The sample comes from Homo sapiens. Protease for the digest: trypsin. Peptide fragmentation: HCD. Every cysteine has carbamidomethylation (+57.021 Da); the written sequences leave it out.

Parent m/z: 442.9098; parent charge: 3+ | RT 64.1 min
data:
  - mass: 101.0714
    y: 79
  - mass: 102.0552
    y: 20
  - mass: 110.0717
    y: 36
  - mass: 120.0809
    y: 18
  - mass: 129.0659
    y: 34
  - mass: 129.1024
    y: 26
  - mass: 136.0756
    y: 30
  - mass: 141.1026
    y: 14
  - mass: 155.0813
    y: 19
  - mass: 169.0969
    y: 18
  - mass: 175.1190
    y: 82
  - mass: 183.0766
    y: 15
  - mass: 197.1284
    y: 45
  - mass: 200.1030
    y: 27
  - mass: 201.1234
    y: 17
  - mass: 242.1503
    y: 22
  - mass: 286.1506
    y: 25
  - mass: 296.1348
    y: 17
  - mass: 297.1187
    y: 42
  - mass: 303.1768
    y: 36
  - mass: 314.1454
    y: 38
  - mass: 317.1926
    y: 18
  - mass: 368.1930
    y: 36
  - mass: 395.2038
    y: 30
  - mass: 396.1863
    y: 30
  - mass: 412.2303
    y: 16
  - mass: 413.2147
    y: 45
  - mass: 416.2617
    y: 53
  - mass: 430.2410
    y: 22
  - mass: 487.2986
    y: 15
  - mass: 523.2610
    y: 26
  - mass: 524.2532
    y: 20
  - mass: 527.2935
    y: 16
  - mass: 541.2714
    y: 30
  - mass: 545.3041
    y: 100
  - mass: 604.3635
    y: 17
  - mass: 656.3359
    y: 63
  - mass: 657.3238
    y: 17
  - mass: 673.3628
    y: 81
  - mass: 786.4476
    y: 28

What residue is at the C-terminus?
Arginine, i.e. R.

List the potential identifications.
QANVQIQEIQR
Conf.: 0.99

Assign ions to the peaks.
101.0714 [a(1)]; 102.0552 [E immonium]; 175.1190 [y(1)]; 183.0766 [b(2)-NH3]; 200.1030 [b(2)]; 242.1503 [QI internal]; 286.1506 [a(3)]; 296.1348 [b(3)-H2O]; 297.1187 [b(3)-NH3]; 303.1768 [y(2)]; 314.1454 [b(3)]; 395.2038 [b(4)-H2O]; 396.1863 [b(4)-NH3]; 413.2147 [b(4)]; 416.2617 [y(3)]; 523.2610 [b(5)-H2O]; 527.2935 [y(4)-H2O]; 541.2714 [b(5)]; 545.3041 [y(4)]; 656.3359 [y(5)-NH3]; 673.3628 [y(5)]; 786.4476 [y(6)]

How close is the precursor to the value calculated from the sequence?
The error is +1.8 ppm, given a calculated m/z of 442.9090.

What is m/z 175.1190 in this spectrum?
The peak at m/z 175.1190 comes from y(1), that is, the last residue (R), charge 1+.

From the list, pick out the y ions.
y1, y2, y3, y4, y5 and y6.